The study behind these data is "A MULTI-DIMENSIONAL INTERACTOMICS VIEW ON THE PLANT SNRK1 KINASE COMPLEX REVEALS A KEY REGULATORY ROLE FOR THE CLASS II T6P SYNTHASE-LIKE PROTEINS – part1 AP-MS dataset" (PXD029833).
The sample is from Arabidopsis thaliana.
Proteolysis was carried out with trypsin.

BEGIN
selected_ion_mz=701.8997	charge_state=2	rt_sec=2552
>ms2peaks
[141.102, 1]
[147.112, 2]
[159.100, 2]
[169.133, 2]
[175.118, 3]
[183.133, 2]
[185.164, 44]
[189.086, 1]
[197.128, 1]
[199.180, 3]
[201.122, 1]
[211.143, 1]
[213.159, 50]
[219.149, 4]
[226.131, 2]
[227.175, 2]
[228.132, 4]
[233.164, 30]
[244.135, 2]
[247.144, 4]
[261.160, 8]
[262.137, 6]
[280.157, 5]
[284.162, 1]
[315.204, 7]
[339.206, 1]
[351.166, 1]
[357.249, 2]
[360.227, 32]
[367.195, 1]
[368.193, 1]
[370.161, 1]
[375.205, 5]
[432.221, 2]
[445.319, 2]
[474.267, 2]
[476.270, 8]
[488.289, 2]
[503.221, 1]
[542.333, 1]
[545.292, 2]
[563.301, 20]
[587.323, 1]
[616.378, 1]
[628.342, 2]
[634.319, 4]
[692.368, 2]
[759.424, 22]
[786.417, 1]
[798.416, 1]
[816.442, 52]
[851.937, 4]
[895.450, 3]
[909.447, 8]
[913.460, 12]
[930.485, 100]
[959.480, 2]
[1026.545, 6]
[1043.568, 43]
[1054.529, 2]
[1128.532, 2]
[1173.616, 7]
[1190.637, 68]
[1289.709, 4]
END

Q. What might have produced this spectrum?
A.
#1 IVFINGPVSTLDK (99%)

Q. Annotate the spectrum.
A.
* 147.112 = y1
* 169.133 = internal-PV-CO
* 185.164 = a2
* 189.086 = internal-ST
* 197.128 = internal-PV
* 213.159 = b2
* 219.149 = internal-VF-CO
* 228.132 = internal-IN
* 233.164 = internal-FI-CO
* 247.144 = internal-VF
* 261.160 = internal-FI
* 262.137 = y2
* 284.162 = internal-PVS
* 360.227 = b3
* 368.193 = internal-NGPV
* 432.221 = internal-FING
* 474.267 = internal-VFIN
* 476.270 = y4
* 545.292 = y5-H2O
* 563.301 = y5
* 759.424 = y7
* 816.442 = y8
* 913.460 = y9-NH3
* 930.485 = y9
* 1026.545 = y10-NH3
* 1043.568 = y10
* 1173.616 = y11-NH3
* 1190.637 = y11
* 1289.709 = y12

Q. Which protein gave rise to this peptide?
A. Probable alpha,alpha-trehalose-phosphate synthase [UDP-forming] 11 (TPS11, Q9ZV48), residues 404 to 416; number of other genes with the same peptide: 3.

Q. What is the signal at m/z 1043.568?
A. The identity of the m/z 1043.568 peak is y10: the last 10 residues (INGPVSTLDK), charge 1+.